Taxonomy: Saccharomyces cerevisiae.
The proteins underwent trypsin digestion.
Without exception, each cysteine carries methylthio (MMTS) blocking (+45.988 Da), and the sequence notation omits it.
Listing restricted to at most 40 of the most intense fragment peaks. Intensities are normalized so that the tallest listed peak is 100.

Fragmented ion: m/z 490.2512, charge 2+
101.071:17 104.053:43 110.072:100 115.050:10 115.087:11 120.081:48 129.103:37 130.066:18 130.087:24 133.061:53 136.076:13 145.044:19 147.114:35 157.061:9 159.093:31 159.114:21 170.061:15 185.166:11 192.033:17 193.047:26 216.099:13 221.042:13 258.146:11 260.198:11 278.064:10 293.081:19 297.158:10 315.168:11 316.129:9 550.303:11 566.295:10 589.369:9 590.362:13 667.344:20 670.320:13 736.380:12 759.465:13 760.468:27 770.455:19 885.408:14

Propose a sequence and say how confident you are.
CAGLVTELK
How sure: secure

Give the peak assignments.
{"129.103": "y1-H2O+", "130.087": "y1-NH3+", "147.114": "y1+", "193.047": "a2+", "221.042": "b2+", "260.198": "y2+", "278.064": "b3+", "759.465": "y7+"}

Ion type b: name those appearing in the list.
b2 and b3.

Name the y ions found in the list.
y1, y2 and y7.

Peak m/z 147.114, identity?
Peak m/z 147.114 -> y1+: the last residue (K), charge 1+.